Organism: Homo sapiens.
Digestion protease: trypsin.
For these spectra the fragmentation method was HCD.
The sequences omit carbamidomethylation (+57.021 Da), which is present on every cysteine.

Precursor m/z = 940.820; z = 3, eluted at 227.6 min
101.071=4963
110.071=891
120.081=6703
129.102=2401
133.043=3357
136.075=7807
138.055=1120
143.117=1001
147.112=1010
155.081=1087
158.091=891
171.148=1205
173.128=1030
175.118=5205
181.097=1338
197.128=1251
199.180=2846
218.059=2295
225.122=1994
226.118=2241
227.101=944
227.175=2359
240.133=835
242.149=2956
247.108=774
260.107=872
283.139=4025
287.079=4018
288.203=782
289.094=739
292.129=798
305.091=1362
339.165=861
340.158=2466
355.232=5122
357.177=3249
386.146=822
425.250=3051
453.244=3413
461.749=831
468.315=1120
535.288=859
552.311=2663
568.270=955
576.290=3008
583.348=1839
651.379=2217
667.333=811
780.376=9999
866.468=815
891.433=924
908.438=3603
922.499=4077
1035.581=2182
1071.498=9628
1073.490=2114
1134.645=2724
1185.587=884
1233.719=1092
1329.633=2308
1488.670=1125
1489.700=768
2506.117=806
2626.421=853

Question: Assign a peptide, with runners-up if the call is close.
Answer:
  ILQLDPGQGLVVVCGSIYQGFCQLR | 0.99

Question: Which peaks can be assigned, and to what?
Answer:
imm(Q): 101.07
imm(F): 120.08
imm(C(cam)): 133.04
imm(Y): 136.08
internal PG: 155.08
y1-NH3: 158.09
y1: 175.12
a2: 199.18
internal CG: 218.06
b2: 227.18
internal LQ: 242.15
internal VC: 260.11
internal PGQ: 283.14
internal CGS-H2O: 287.08
y2: 288.20
internal CQ: 289.09
internal YQ: 292.13
internal CGS: 305.09
internal PGQG: 340.16
b3: 355.23
internal QLD: 357.18
internal PGQGL: 453.24
b4: 468.32
internal PGQGLV: 552.31
y4: 576.29
b5: 583.35
y6: 780.38
y7: 908.44
b9: 922.50
b10: 1035.58
y8: 1071.50
b11: 1134.65
b12: 1233.72
y12: 1488.67

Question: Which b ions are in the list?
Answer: b2, b3, b4, b5, b9, b10, b11 and b12.